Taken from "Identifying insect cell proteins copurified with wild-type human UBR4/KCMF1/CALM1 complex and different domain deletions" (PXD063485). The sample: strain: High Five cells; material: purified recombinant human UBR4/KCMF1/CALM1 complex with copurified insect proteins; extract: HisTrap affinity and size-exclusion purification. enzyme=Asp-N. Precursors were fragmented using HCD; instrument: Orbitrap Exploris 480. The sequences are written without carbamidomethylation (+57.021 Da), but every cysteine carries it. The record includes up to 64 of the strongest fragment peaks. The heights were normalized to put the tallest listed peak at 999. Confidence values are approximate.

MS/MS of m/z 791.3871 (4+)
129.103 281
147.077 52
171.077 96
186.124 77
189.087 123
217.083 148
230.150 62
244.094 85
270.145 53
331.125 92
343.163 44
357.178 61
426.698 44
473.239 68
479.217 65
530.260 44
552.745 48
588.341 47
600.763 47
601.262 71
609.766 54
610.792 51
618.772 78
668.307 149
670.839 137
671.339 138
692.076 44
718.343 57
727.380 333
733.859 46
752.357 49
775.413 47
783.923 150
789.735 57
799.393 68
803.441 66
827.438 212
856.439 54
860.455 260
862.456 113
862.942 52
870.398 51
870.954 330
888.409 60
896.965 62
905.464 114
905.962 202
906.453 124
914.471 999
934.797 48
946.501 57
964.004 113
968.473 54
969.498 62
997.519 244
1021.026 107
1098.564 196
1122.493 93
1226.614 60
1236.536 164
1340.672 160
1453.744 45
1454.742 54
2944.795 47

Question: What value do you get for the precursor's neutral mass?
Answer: That works out to 3161.519 Da: (m/z − 1.00728) × 4.

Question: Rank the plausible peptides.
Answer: DTKQGSTSTSENVSSSIINQTHGSQRSNIV (99%)

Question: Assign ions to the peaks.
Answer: y_7+ at 803.441, y_8+ at 860.455, y_9+ at 997.519, y_10+ at 1098.564, y_12+ at 1340.672, y_12++ at 670.839, y_13+ at 1453.744, y_13++ at 727.380, y_14++ at 783.923, y_15++ at 827.438, y_16++ at 870.954, y_17++ at 914.471, y_18++ at 964.004, y_19++ at 1021.026, b_2+ at 217.083, b_4+ at 473.239, b_5+ at 530.260, b_7+ at 718.343, b_11+ at 1122.493, b_12+ at 1236.536, b_12++ at 618.772, b_13++ at 668.307, y_14-NH3++ at 775.413, y_17-H2O++ at 905.464, y_17-NH3++ at 905.962, b_9-H2O+ at 888.409, b_11-H2O++ at 552.745, b_12-H2O++ at 609.766, a_2+ at 189.087, int(TK) at 230.150, int(EN) at 244.094, int(SEN) at 331.125, int(ENV) at 343.163, y_12++ iso1 at 671.339, y_13+ iso1 at 1454.742

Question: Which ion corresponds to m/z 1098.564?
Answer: m/z 1098.564 is y_10+: the last 10 residues (THGSQRSNIV), charge 1+.